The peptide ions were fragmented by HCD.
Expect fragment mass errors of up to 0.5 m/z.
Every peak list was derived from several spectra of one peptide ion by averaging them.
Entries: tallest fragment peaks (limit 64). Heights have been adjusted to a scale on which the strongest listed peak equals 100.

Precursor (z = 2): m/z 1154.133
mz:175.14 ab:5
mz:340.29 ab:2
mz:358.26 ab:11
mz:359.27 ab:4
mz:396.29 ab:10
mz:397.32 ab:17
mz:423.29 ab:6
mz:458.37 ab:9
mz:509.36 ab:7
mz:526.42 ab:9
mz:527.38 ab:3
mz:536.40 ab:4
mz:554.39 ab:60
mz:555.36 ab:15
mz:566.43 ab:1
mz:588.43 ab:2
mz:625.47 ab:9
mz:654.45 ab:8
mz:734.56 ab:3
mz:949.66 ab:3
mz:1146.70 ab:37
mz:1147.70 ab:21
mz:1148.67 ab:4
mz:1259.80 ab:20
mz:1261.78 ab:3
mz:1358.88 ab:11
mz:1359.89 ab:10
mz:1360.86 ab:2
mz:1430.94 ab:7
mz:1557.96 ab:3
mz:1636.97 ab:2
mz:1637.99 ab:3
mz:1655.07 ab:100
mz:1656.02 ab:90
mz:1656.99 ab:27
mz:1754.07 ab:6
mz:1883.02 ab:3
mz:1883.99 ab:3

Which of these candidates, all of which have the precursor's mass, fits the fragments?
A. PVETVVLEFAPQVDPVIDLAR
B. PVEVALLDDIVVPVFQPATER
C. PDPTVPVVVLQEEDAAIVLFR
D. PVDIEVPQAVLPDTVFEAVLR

D: PVDIEVPQAVLPDTVFEAVLR.

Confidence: 0.99
Ion assignments: 175.14 = y1 +R, 458.37 = y4 +AVL, 734.56 = y6 +FE, 1146.70 = y10, 1259.80 = y11 +L, 1358.88 = y12 +V, 1557.96 = y14 +QA, 1655.07 = y15 +P, 1754.07 = y16 +V, 1883.02 = y17 +E, 554.39 = b5, 949.66 = b9, 1636.97 = y15-H2O, 1637.99 = y15-NH3, 536.40 = b5-H2O, 397.32 = a4, 526.42 = a5, 625.47 = a6, 555.36 = b5 M+1, 1147.70 = y10 M+1, 1359.89 = y12 M+1, 1656.02 = y15 M+1, 1883.99 = y17 M+1